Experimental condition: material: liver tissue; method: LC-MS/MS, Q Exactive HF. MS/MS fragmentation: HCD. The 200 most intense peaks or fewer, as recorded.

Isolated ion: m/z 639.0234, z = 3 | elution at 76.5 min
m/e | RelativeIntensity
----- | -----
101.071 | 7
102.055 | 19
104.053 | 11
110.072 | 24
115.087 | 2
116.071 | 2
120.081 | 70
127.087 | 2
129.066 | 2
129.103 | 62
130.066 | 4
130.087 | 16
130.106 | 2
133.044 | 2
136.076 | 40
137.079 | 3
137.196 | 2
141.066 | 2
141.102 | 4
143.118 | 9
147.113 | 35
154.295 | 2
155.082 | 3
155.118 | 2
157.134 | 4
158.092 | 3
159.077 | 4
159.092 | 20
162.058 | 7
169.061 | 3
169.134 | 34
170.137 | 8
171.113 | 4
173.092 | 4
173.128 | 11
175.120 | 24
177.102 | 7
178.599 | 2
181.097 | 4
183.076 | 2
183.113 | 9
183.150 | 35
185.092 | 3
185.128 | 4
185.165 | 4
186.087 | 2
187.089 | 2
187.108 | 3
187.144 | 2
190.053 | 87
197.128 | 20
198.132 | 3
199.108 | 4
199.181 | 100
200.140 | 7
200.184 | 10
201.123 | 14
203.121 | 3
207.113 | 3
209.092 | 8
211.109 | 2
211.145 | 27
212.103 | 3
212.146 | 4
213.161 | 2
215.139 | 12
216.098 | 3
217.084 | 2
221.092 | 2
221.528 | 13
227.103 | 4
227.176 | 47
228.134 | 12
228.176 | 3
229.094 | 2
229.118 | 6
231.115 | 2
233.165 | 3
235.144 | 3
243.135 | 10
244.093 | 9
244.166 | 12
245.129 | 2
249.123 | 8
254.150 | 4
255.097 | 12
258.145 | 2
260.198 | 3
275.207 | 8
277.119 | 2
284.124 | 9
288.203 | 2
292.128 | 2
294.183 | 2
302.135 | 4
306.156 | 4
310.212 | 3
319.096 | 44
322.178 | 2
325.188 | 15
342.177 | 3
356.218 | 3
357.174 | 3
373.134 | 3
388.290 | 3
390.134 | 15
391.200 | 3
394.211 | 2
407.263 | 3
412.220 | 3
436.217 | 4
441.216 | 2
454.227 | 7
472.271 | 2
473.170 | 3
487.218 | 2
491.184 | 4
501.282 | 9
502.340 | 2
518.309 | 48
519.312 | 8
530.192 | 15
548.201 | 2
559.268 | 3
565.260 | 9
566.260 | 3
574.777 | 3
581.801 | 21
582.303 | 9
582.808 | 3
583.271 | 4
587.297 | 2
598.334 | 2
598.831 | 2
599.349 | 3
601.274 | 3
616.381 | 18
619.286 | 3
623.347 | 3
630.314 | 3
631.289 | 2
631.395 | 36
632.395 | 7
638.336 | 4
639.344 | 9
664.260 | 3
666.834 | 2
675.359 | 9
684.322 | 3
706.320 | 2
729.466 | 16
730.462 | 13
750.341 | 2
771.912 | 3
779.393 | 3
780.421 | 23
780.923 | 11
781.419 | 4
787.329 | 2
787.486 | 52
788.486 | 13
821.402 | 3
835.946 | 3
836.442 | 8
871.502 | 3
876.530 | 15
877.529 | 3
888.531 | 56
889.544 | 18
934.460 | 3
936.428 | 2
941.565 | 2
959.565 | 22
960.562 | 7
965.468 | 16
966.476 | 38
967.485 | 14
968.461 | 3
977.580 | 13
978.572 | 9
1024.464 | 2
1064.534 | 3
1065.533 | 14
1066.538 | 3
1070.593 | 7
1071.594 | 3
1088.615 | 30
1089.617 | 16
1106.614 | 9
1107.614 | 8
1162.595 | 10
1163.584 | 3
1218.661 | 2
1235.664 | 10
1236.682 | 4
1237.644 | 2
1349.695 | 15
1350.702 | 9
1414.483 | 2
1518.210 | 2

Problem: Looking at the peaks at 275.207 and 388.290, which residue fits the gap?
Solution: Measured gap 113.083 versus residue mass 113.084: a match to leucine or isoleucine (L/I).

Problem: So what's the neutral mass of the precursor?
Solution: Taking the proton mass 1.00728 off the m/z and then multiplying by 3 gives 1914.048 Da.

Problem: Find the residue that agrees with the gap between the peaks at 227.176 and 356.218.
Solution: The distance between the peaks is 129.042, which fits the residue mass of glutamate (E), 129.043.

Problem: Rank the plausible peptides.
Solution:
* LLEPLNEETFINNLKK (99%)

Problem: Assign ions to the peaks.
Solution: E immonium at 102.055 | F immonium at 120.081 | y1-H2O at 129.103 | y1-NH3 at 130.087 | y1-H2O isotope at 130.106 | y1 at 147.113 | a2 at 199.181 | a2 isotope at 200.184 | b2 at 227.176 | y2 at 275.207 | int(PLN) at 325.188 | int(INN) at 342.177 | b3 at 356.218 | int(LNE) at 357.174 | int(NEE) at 373.134 | y3 at 388.290 | int(EPLN) at 454.227 | y4 at 502.340 | int(PLNEE) at 583.271 | y5-NH3 at 599.349 | y5 at 616.381 | y11-NH3^2+ at 666.834 | y11^2+ at 675.359 | int(PLNEET) at 684.322 | y6 at 729.466 | y13-NH3^2+ at 771.912 | y13^2+ at 780.421 | y13^2+ isotope at 780.923 | y13^2+ 2nd isotope at 781.419 | y14-H2O^2+ at 835.946 | y14-NH3^2+ at 836.442 | y7 at 876.530 | y7 isotope at 877.529 | y8-H2O at 959.565 | y8-H2O isotope at 960.562 | y8 at 977.580 | y9-H2O at 1088.615 | y9-H2O isotope at 1089.617 | y9 at 1106.614 | y9 isotope at 1107.614 | y10 at 1235.664 | y11 at 1349.695 | y11 isotope at 1350.702

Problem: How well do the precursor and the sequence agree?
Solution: The computed m/z is 639.0227; the error is therefore +1.1 ppm.

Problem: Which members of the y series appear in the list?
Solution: y1, y2, y3, y4, y5, y6, y7, y8, y9, y10, y11 and y13.

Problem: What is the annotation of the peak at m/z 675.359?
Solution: The ion y11^2+ gives the peak at m/z 675.359; it corresponds to the last 11 residues (NEETFINNLKK), charge 2+.